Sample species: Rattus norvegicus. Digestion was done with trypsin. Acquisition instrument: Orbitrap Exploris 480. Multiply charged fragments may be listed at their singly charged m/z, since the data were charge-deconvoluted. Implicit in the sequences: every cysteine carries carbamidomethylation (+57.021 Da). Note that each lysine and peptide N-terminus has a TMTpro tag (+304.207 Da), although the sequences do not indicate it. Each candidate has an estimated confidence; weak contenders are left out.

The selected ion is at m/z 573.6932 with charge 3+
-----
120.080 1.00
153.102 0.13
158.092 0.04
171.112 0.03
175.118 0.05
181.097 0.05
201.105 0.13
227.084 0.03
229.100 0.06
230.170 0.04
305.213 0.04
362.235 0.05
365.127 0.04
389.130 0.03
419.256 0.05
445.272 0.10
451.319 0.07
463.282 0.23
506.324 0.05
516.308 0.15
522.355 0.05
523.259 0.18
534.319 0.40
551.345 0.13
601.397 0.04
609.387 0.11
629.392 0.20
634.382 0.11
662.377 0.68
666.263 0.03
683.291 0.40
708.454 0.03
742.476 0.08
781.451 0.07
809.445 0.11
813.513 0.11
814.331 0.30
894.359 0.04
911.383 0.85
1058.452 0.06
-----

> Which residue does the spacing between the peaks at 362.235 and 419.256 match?
The interval measures 57.021 and matches glycine (G), residue mass 57.021.

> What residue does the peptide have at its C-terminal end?
Lysine, K.

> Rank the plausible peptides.
GGPLLAPTVSAK [99%]

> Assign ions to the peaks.
- 305.21: whole tag
- 362.24: b1
- 419.26: b2
- 445.27: y6-NH3 2+
- 451.32: y1
- 516.31: b3
- 522.36: y2
- 601.40: a4
- 609.39: y3
- 629.39: b4
- 708.45: y4
- 742.48: b5
- 813.51: b6

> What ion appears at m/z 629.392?
The annotation at m/z 629.392 is b4, which stands for the first 4 residues (GGPL), charge 1+.

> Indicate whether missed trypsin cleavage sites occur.
No, none.

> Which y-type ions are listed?
y1, y2, y3 and y4.

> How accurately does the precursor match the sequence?
By calculation the m/z is 573.6935, which means an error of -0.6 ppm.